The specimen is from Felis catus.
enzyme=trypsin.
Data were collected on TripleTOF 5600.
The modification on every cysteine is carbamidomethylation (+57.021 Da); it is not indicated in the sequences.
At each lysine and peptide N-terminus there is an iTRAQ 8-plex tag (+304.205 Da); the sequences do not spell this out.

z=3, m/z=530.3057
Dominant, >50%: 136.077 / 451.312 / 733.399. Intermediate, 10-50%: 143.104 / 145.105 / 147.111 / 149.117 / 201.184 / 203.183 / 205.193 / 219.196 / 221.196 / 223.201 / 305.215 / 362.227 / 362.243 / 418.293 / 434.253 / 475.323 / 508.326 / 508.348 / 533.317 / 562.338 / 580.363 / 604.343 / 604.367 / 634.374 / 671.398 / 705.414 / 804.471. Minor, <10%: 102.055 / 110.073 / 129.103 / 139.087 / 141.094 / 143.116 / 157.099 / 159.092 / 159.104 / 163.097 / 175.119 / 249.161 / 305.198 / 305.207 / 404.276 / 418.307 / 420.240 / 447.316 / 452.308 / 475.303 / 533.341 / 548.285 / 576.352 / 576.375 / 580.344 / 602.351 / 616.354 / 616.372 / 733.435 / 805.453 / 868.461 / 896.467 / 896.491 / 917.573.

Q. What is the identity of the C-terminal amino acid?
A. That is lysine (K).

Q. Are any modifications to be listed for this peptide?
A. Nope.

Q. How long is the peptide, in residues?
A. 8 residues.

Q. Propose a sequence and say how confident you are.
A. GLEEYLEK (confidence 99%)

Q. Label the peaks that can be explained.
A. 136.077 = Imm-Y, 451.312 = y1+, 733.399 = b4+, 604.367 = b3+, 580.363 = y2+, 362.227 = b1+, 305.215 = intact tag, 475.323 = b2+, 705.414 = a4+, 896.467 = b5+, 102.055 = Imm-E, 447.316 = a2+, 420.240 = y4-NH3++, 576.375 = a3+

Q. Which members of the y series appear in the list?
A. y1 and y2.

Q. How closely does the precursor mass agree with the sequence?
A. A theoretical m/z of 530.3063 puts the error at -1.1 ppm.

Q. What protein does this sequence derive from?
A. Sorting nexin 27 (SNX27, A0ABI7Z9V8), residues 297 to 304.